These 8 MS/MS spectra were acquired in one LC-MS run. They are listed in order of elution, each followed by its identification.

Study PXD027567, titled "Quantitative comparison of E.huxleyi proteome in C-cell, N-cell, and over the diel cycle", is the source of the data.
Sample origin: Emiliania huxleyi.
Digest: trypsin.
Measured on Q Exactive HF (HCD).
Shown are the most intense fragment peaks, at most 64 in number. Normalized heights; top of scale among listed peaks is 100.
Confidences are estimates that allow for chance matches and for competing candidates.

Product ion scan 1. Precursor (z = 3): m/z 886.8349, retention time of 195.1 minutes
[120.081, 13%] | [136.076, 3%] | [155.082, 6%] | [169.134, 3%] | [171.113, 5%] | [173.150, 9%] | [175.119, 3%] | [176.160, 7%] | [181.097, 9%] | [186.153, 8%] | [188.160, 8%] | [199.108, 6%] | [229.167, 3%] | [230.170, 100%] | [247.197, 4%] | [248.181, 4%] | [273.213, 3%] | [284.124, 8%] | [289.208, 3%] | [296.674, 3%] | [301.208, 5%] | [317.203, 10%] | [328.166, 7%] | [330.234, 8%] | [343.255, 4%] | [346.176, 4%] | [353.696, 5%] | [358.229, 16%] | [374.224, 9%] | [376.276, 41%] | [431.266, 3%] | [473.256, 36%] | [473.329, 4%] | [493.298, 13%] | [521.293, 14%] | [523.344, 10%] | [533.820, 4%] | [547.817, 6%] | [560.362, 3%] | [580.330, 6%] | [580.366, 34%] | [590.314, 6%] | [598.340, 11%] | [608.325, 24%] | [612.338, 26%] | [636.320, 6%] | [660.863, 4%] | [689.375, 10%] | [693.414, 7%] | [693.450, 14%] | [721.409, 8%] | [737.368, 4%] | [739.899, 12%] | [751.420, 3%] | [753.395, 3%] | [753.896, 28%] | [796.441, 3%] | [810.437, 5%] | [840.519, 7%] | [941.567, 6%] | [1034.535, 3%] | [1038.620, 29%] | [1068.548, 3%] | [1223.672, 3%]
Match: [TMT6plex]-QDYTK[TMT6plex]EPGEIPTFLGFK[TMT6plex] isolated at M+1
Match confidence: 99%
Mods: a TMT 6/10/11-plex tag on the N-terminus, a TMT 6/10/11-plex tag on K5 and a TMT 6/10/11-plex tag on K17
Peak labels: 120.081 (imm(F)), 136.076 (imm(Y)), 155.082 (int(PG)), 171.113 (int(LG)), 181.097 (int(PT-H2O)), 199.108 (int(PT)), 230.170 (cleaved tag), 284.124 (int(EPG)), 328.166 (int(PTF-H2O)), 330.234 (a1+), 346.176 (int(PTF)), 358.229 (b1+), 376.276 (y1+), 473.256 (b2+), 523.344 (y2+), 547.817 (b5++), 580.366 (y3+), 608.325 (a3+), 612.338 (b6++), 636.320 (b3+), 660.863 (b7++), 689.375 (b8++), 693.450 (y4+), 737.368 (b4+), 751.420 (int(YTK[TMT6plex]E)), 753.896 (b9++), 810.437 (b10++), 840.519 (y5+), 941.567 (y6+), 1038.620 (y7+), 1223.672 (b6+)

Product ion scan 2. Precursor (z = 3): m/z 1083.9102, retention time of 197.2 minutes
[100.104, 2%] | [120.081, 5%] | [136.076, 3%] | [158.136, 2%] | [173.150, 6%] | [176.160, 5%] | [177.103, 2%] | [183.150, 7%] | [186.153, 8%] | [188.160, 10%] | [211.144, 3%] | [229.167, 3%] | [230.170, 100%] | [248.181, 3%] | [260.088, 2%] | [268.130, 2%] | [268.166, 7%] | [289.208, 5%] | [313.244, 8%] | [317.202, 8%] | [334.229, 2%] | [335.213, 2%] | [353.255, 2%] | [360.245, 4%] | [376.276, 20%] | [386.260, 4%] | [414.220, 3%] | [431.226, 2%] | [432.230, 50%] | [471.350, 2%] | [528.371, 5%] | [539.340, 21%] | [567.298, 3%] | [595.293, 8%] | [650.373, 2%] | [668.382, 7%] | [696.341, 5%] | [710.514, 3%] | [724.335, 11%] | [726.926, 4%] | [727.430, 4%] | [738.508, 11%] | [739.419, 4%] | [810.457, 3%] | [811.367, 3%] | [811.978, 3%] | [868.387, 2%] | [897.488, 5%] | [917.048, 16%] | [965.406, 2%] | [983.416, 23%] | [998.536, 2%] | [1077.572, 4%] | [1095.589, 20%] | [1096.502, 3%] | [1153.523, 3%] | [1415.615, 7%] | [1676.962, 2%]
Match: [TMT6plex]-SDYESGDLGFDPLGLK[TMT6plex]PTSAAEYK[TMT6plex] isolated at M+2
Match confidence: 99%
Mods: a TMT 6/10/11-plex tag on the N-terminus, a TMT 6/10/11-plex tag on K16 and a TMT 6/10/11-plex tag on K24
Peak labels: 120.081 (imm(F)), 136.076 (imm(Y)), 183.150 (int(PL-CO)), 211.144 (int(PL)), 230.170 (cleaved tag), 260.088 (int(SGD)), 268.166 (int(PLG)), 289.208 (a1+), 317.202 (b1+), 376.276 (y1+), 414.220 (b2-H2O+), 432.230 (b2+), 471.350 (int(LK[TMT6plex])), 528.371 (int(GLK[TMT6plex])), 539.340 (y2+), 567.298 (a3+), 595.293 (b3+), 650.373 (y3-H2O+), 668.382 (y3+), 696.341 (a4+), 724.335 (b4+), 726.926 (y9++), 727.430 (y9++ isotope), 738.508 (int(PLGLK[TMT6plex])), 739.419 (y4+), 810.457 (y5+), 811.367 (b5+), 811.978 (y11++), 868.387 (b6+), 897.488 (y6+), 917.048 (y13++), 965.406 (b7-H2O+), 983.416 (b7+), 998.536 (y7+), 1077.572 (precursor-NH3+++), 1095.589 (y8+), 1096.502 (b8+), 1153.523 (b9+), 1415.615 (b11+)

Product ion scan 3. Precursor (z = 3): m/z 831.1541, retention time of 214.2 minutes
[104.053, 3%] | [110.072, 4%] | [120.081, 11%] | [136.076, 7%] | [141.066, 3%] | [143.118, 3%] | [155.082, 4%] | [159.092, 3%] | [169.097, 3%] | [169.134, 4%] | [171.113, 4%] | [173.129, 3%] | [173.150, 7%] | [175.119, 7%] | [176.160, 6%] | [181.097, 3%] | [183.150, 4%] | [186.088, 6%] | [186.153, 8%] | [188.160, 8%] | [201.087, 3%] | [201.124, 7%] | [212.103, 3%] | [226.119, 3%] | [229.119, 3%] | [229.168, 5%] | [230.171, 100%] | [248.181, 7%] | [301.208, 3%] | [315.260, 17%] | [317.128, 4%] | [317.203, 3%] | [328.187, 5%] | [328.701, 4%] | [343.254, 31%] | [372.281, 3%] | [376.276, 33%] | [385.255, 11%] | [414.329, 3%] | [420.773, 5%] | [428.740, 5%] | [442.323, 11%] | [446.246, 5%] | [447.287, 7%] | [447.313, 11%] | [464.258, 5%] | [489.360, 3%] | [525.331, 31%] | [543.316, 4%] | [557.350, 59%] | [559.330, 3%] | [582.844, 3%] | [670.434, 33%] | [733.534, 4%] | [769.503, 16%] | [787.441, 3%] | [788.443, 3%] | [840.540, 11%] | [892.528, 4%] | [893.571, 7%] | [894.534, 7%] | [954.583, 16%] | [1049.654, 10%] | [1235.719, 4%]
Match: [TMT6plex]-LVDLVANMAVADGVC[Carbamidomethyl]K[TMT6plex]K[TMT6plex] isolated at M+1
Match confidence: 99%
Mods: a TMT 6/10/11-plex tag on the N-terminus, carbamidomethylation on C15, a TMT 6/10/11-plex tag on K16 and a TMT 6/10/11-plex tag on K17
Taxon: Emiliania huxleyi
Peak labels: 104.053 (imm(M)), 143.118 (int(VA-CO)), 171.113 (int(VA)), 186.088 (int(AN)), 201.124 (int(DL-CO)), 229.119 (int(DL)), 230.171 (cleaved tag), 315.260 (a1+), 317.128 (int(ANM)), 328.187 (int(VDL)), 343.254 (b1+), 376.276 (y1+), 414.329 (a2+), 442.323 (b2+), 447.287 (y3++), 525.331 (y5++), 557.350 (b3+), 582.844 (y6++), 670.434 (b4+), 733.534 (y2+), 769.503 (b5+), 840.540 (b6+), 893.571 (y3+), 954.583 (b7+), 1049.654 (y5+), 1235.719 (y7+)

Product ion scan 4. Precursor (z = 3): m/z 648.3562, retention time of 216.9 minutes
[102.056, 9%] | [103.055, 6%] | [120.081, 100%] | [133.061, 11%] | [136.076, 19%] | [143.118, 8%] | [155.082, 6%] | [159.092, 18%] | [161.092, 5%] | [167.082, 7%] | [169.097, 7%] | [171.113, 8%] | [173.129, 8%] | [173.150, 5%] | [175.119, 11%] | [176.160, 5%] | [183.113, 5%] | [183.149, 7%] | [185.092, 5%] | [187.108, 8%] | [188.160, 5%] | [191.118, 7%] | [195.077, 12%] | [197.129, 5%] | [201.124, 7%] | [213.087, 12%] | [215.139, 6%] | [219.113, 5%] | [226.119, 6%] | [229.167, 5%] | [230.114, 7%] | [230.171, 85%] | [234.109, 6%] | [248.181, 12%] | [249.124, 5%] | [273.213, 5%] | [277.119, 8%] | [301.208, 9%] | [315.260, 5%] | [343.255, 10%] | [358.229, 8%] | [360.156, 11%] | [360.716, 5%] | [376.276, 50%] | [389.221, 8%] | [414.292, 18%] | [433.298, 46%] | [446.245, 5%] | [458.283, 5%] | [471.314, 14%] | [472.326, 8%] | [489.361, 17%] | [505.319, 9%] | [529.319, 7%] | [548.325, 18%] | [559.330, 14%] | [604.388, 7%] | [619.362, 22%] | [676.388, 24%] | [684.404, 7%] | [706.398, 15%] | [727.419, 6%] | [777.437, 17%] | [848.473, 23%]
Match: [TMT6plex]-DTLFAAFETVAN[Deamidated]GK[TMT6plex]
Match confidence: 90%
Mods: a TMT 6/10/11-plex tag on the N-terminus, deamidation on N12 and a TMT 6/10/11-plex tag on K14
Peak labels: 102.056 (imm(E)), 120.081 (imm(F)), 230.171 (cleaved tag), 376.276 (y1+), 433.298 (y2+), 446.245 (b2+), 548.325 (y3+), 559.330 (b3+), 619.362 (y4+), 706.398 (b4+), 777.437 (b5+), 848.473 (b6+)

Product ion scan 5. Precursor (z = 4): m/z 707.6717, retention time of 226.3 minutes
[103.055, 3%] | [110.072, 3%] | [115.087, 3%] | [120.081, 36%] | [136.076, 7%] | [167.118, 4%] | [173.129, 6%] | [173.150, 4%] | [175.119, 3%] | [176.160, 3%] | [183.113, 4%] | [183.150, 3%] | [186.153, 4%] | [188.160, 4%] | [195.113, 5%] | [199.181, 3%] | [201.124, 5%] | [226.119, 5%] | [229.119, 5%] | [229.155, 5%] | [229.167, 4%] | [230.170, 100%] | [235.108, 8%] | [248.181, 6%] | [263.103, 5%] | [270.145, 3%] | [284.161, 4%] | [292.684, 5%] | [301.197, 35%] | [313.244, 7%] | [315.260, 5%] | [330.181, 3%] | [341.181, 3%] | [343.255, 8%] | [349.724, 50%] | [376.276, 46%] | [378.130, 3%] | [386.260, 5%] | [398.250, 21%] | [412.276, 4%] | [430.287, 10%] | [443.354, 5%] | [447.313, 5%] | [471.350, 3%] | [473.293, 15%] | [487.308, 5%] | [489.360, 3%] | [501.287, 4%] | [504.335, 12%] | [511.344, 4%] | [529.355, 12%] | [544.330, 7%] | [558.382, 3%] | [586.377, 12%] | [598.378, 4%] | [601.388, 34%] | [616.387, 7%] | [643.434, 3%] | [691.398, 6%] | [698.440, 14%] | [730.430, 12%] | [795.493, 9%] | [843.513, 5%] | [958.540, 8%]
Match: [TMT6plex]-ISVSNLDFDLLDK[TMT6plex]LPPPQK[TMT6plex] isolated at M+1
Match confidence: 99%
Mods: a TMT 6/10/11-plex tag on the N-terminus, a TMT 6/10/11-plex tag on K13 and a TMT 6/10/11-plex tag on K19
Peak labels: 120.081 (imm(F)), 167.118 (int(PP-CO)), 195.113 (int(PP)), 201.124 (int(LD-CO)), 226.119 (int(PQ)), 229.119 (int(LD)), 230.170 (cleaved tag), 235.108 (int(DF-CO)), 263.103 (int(DF)), 292.684 (y3-NH3++), 301.197 (y3++), 315.260 (a1+), 343.255 (b1+), 349.724 (y4++), 376.276 (y1+), 378.130 (int(DFD)), 398.250 (y5++), 412.276 (b2-H2O+), 430.287 (b2+), 443.354 (int(K[TMT6plex]L-CO)), 471.350 (int(K[TMT6plex]L)), 473.293 (int(DK[TMT6plex])), 487.308 (y2-NH3+), 504.335 (y2+), 511.344 (b3-H2O+), 529.355 (b3+), 586.377 (int(LDK[TMT6plex])), 598.378 (b4-H2O+), 601.388 (y3+), 616.387 (b4+), 698.440 (y4+), 730.430 (b5+), 795.493 (y5+), 843.513 (b6+), 958.540 (b7+)

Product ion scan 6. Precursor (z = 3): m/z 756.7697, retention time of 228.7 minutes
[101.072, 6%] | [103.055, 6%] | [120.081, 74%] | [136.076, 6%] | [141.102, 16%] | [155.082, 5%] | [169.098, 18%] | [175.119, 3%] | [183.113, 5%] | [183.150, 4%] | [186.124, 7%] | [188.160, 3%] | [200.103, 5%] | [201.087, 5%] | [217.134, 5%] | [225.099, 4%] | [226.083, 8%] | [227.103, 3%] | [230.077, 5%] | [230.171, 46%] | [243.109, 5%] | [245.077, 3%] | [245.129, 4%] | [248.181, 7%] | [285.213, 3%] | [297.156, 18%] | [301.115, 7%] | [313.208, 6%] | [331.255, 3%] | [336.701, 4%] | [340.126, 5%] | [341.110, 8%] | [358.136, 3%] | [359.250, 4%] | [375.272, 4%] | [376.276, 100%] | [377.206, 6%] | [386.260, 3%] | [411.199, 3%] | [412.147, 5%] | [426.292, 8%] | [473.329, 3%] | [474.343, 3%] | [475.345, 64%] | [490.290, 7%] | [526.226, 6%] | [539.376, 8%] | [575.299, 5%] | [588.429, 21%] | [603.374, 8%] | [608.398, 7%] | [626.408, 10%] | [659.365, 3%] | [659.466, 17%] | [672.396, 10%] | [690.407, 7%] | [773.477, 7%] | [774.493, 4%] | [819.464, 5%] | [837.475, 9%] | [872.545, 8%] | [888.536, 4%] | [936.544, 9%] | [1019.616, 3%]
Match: [TMT6plex]-M[Oxidation]LLSFVFPAQNDALVK[TMT6plex] isolated at M+1
Match confidence: 99%
Mods: a TMT 6/10/11-plex tag on the N-terminus, oxidation on M1 and a TMT 6/10/11-plex tag on K16
Taxon: Emiliania huxleyi
Peak labels: 101.072 (imm(Q)), 120.081 (imm(F)), 141.102 (int(PA-CO)), 169.098 (int(PA)), 200.103 (int(AQ)), 217.134 (int(FP-CO)), 230.077 (int(ND)), 230.171 (cleaved tag), 243.109 (int(QN)), 245.129 (int(FP)), 297.156 (int(PAQ)), 301.115 (int(NDA)), 358.136 (int(QND)), 359.250 (y1-NH3+), 376.276 (y1+), 377.206 (b1+), 411.199 (int(PAQN)), 426.292 (b2-CH4SO+), 475.345 (y2+), 490.290 (b2+), 526.226 (int(PAQND)), 539.376 (b3-CH4SO+), 588.429 (y3+), 603.374 (b3+), 626.408 (b4-CH4SO+), 659.466 (y4+), 672.396 (b4-H2O+), 690.407 (b4+), 773.477 (b5-CH4SO+), 774.493 (y5+), 819.464 (b5-H2O+), 837.475 (b5+), 872.545 (b6-CH4SO+), 888.536 (y6+), 936.544 (b6+), 1019.616 (b7-CH4SO+)

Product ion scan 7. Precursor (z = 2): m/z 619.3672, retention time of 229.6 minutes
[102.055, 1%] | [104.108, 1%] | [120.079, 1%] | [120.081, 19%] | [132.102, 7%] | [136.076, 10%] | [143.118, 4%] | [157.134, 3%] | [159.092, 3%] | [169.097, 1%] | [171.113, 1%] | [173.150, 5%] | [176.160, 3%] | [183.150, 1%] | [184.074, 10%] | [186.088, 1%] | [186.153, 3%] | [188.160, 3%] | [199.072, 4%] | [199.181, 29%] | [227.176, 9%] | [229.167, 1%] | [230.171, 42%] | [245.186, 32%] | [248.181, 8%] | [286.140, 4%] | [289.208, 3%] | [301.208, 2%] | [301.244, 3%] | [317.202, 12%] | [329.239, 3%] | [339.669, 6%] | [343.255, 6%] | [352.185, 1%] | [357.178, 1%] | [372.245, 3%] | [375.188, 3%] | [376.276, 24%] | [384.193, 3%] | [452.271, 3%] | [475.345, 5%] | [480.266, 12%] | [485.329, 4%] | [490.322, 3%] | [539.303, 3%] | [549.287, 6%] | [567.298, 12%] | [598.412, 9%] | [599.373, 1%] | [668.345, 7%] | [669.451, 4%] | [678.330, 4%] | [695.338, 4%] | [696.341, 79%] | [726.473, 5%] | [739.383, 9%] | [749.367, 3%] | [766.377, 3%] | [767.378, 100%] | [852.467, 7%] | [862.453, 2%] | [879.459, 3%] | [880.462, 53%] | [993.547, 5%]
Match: [TMT6plex]-SYSEALLLL
Match confidence: 99%
Mods: a TMT 6/10/11-plex tag on the N-terminus
Taxon: Emiliania huxleyi
Specificity: one end was not made by the enzyme
Peak labels: 102.055 (imm(E)), 132.102 (y1+), 136.076 (imm(Y)), 227.176 (y2-H2O+), 230.171 (cleaved tag), 245.186 (y2+), 289.208 (a1+), 317.202 (b1+), 452.271 (a2+), 480.266 (b2+), 539.303 (a3+), 549.287 (b3-H2O+), 567.298 (b3+), 668.345 (a4+), 678.330 (b4-H2O+), 696.341 (b4+), 739.383 (a5+), 749.367 (b5-H2O+), 767.378 (b5+), 852.467 (a6+), 862.453 (b6-H2O+), 880.462 (b6+), 993.547 (b7+)

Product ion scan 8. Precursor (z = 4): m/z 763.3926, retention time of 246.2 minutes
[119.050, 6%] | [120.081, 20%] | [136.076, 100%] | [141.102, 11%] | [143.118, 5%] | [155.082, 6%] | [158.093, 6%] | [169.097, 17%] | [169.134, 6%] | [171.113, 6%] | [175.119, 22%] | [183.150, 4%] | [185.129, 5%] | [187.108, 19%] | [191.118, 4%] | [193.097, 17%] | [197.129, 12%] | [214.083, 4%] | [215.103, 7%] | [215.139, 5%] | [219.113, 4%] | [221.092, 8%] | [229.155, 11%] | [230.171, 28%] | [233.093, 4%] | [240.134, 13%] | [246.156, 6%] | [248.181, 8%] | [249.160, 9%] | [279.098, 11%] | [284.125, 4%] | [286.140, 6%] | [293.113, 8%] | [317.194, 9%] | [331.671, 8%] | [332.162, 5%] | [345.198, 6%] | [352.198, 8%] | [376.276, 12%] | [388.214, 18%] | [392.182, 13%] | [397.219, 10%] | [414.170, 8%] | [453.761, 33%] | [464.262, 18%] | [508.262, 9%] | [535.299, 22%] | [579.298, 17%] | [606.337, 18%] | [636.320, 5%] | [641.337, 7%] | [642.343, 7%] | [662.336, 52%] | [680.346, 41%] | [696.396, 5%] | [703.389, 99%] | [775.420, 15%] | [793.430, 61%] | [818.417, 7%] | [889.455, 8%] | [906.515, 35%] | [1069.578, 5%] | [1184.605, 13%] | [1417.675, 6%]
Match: [TMT6plex]-DYATLLYDVAAVSSGYELADPAAFAAR isolated at M+1
Match confidence: 99%
Mods: a TMT 6/10/11-plex tag on the N-terminus
Peak labels: 120.081 (imm(F)), 136.076 (imm(Y)), 141.102 (int(PA-CO)), 143.118 (int(VA-CO)), 158.093 (y1-NH3+), 169.097 (int(PA)), 171.113 (int(VA)), 175.119 (y1+), 185.129 (int(LA)), 187.108 (int(VS)), 191.118 (int(AF-CO)), 193.097 (int(GY-CO)), 197.129 (int(TL-H2O)), 215.103 (int(DV)), 215.139 (int(TL)), 219.113 (int(AF)), 221.092 (int(GY)), 230.171 (cleaved tag), 240.134 (int(PAA)), 246.156 (y2+), 279.098 (int(YD)), 284.125 (int(ADP)), 286.140 (int(DVA)), 293.113 (int(YE)), 317.194 (y3+), 345.198 (b1+), 352.198 (y7++), 392.182 (int(LYD)), 464.262 (y4+), 508.262 (b2+), 535.299 (y5+), 579.298 (b3+), 606.337 (y6+), 662.336 (b4-H2O+), 680.346 (b4+), 703.389 (y7+), 775.420 (b5-H2O+), 793.430 (b5+), 818.417 (y8+), 889.455 (y9+), 906.515 (b6+), 1069.578 (b7+), 1184.605 (b8+)